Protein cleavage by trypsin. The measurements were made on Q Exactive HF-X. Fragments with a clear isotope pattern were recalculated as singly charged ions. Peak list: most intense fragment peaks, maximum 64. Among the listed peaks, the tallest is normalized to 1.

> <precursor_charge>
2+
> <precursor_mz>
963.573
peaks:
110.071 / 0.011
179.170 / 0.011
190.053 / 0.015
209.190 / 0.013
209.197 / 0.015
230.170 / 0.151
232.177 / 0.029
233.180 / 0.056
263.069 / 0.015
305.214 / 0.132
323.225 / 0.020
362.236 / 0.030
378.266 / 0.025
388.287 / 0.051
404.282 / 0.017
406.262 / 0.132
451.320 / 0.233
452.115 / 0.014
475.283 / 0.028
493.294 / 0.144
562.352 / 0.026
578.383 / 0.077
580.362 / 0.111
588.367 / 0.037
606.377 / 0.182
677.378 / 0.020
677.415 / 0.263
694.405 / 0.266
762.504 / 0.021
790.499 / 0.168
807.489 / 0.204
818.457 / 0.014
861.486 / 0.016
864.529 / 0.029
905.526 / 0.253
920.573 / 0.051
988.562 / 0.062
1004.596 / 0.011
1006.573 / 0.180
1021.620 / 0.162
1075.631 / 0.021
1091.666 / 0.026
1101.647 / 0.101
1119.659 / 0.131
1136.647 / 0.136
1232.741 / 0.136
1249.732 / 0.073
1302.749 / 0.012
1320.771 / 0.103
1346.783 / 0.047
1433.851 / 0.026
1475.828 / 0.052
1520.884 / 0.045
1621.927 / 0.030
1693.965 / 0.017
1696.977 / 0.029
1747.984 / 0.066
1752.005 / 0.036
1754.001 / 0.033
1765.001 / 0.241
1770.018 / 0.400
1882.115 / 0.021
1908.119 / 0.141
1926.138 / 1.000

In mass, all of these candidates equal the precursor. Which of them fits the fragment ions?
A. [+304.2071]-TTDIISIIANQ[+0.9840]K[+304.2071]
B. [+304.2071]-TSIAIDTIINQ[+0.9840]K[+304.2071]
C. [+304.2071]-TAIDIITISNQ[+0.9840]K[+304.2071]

Candidate B, [+304.2071]-TSIAIDTIINQ[+0.9840]K[+304.2071]. Matched b and y ions stand at 8 for A, 22 for B and 8 for C.

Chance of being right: 0.99
What each peak is:
mz,ion
451.320,y1
580.362,y2
694.405,y3
807.489,y4
920.573,y5
1021.620,y6
1136.647,y7
1249.732,y8
1320.771,y9
1433.851,y10
1520.884,y11
406.262,b1
493.294,b2
606.377,b3
677.415,b4
790.499,b5
905.526,b6
1006.573,b7
1119.659,b8
1232.741,b9
1346.783,b10
1475.828,b11
562.352,y2-H2O
677.378,y3-NH3
1004.596,y6-NH3
1302.749,y9-H2O
475.283,b2-H2O
588.367,b3-H2O
988.562,b7-H2O
1101.647,b8-H2O
378.266,a1
578.383,a3
762.504,a5
1091.666,a8
1926.138,p
305.214,whole tag